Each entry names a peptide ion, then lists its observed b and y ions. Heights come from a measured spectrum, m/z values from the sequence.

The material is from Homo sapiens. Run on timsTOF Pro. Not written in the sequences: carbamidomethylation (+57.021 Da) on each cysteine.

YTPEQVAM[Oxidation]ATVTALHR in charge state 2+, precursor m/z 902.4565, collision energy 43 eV
312.1779 [1000] = y2
425.2619 [589] = y3
496.2990 [769] = y4
597.3467 [530] = y5
619.2722 [963] = b5
696.4152 [679] = y6
718.3406 [858] = b6
789.3777 [672] = b7
797.4628 [388] = y7
868.4999 [560] = y8
936.4131 [403] = b8
1007.4503 [157] = b9
1015.5353 [597] = y9
1086.5724 [724] = y10
1108.4979 [567] = b10
1185.6409 [978] = y11
1207.5664 [724] = b11
1313.6995 [306] = y12

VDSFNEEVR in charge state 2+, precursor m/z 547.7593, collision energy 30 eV
403.2299 [645] = y3
532.2725 [190] = y4
646.3155 [636] = y5
793.3839 [876] = y6
880.4159 [942] = y7
995.4429 [1000] = y8

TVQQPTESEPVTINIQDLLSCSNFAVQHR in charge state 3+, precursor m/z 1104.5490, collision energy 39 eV
329.1819 [525] = b3
457.2405 [1000] = b4
610.3420 [384] = y5
784.3835 [587] = b7
871.4156 [622] = b8
951.4680 [277] = y16++
958.4854 [508] = y8
1000.4582 [390] = b9
1264.6317 [215] = y22++
1297.6271 [424] = b12
1428.2032 [622] = y25++

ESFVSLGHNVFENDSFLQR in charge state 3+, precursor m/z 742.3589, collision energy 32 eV
303.1775 [449] = y2
364.1503 [739] = b3
416.2616 [681] = y3
463.2187 [314] = b4
535.7669 [290] = b10++
550.2507 [329] = b5
563.3300 [290] = y4
650.3621 [377] = y5
663.3348 [159] = b6
753.3602 [565] = y12++
765.3890 [889] = y6
781.8710 [319] = y13++
788.3574 [657] = b14++
838.4130 [372] = y14++
879.4319 [681] = y7
881.9290 [464] = y15++
931.4632 [357] = y16++
971.4581 [478] = b9
1004.9974 [517] = y17++
1008.4745 [1000] = y8
1048.5134 [493] = y18++
1070.5265 [329] = b10
1155.5430 [449] = y9
1217.5950 [459] = b11
1368.6543 [271] = y11

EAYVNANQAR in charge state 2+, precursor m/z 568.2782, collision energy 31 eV
364.1503 [1000] = b3
488.2576 [97] = y4
559.2947 [341] = y5
673.3376 [470] = y6
772.4060 [551] = y7
935.4694 [422] = y8
1006.5065 [59] = y9

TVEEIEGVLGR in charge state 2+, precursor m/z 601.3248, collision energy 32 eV
330.1660 [214] = b3
345.2245 [195] = y3
459.2086 [16] = b4
572.2926 [148] = b5
630.3569 [1000] = y6
872.4836 [326] = y8
1001.5262 [227] = y9

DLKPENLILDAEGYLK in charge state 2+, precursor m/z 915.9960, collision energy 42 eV
357.2133 [613] = b3
454.2660 [563] = b4
680.3614 [563] = y6
795.3883 [676] = y7
810.4356 [1000] = b7
908.4724 [753] = y8
923.5197 [465] = b8
1021.5565 [437] = y9
1036.6038 [366] = b9
1474.7788 [162] = y13
1571.7952 [345] = b14

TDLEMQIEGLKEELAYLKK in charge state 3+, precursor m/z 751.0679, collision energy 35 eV
217.0819 [87] = b2
275.2078 [50] = y2
330.1660 [17] = b3
388.2918 [186] = y3
459.2086 [269] = b4
497.2844 [219] = y8++
551.3552 [117] = y4
561.3319 [99] = y9++
590.2490 [117] = b5
622.3923 [170] = y5
646.3846 [245] = y11++
710.9059 [111] = y12++
718.3076 [146] = b6
735.4763 [169] = y6
767.4480 [182] = y13++
815.4056 [85] = b14++
831.3917 [51] = b7
831.4772 [359] = y14++
850.9242 [94] = b15++
864.5189 [73] = y7
896.9975 [1000] = y15++
932.4559 [58] = b16++
960.4343 [91] = b8
961.5188 [775] = y16++
988.9979 [11] = b17++
993.5615 [73] = y8
1017.4557 [56] = b9
1018.0609 [502] = y17++
1053.0454 [74] = b18++
1075.5743 [204] = y18++
1121.6565 [148] = y9
1130.5398 [75] = b10
1234.7406 [42] = y10
1258.6348 [42] = b11
1291.7620 [28] = y11
1420.8046 [45] = y12
1533.8887 [62] = y13